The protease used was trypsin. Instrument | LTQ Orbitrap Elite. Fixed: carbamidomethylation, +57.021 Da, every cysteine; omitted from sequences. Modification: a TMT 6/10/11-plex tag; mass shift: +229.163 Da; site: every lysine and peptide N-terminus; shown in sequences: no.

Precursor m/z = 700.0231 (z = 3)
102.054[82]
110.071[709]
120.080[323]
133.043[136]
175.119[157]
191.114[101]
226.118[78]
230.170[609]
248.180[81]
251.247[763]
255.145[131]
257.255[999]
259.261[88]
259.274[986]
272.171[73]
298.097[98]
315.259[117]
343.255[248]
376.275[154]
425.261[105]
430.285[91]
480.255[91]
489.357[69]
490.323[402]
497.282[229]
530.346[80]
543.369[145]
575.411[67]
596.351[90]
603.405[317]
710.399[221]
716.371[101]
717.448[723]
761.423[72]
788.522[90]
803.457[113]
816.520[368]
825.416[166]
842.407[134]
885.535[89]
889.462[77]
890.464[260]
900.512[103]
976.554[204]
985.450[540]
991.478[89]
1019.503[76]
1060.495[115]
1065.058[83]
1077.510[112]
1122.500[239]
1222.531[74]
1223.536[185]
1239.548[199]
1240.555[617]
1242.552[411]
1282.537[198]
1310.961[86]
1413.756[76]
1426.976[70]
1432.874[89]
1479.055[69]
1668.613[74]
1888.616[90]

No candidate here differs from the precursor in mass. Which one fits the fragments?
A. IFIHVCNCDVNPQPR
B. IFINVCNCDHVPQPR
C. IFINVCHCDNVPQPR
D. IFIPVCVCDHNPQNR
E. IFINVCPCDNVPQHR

IFINVCHCDNVPQPR (C). Series b and y, matched ions: 9 for A, 12 for B, 15 for C, 4 for D and 9 for E.

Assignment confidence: 99%
Peak annotations:
175.119: y1+ +R
272.171: y2+ +P
497.282: y4+ +PQ
596.351: y5+ +V
710.399: y6+ +N
825.416: y7+ +D
985.450: y8+ +C
1122.500: y9+ +H
1282.537: y10+ +C
343.255: b1+ +I
490.323: b2+ +F
603.405: b3+ +I
717.448: b4+ +N
816.520: b5+ +V
976.554: b6+ +C
255.145: y2-NH3+
480.255: y4-NH3+
315.259: a1+
575.411: a3+
788.522: a5+
226.118: int PQ
298.097: int CH
110.071: immonium H
120.080: immonium F
133.043: immonium C(cam)
230.170: tag ion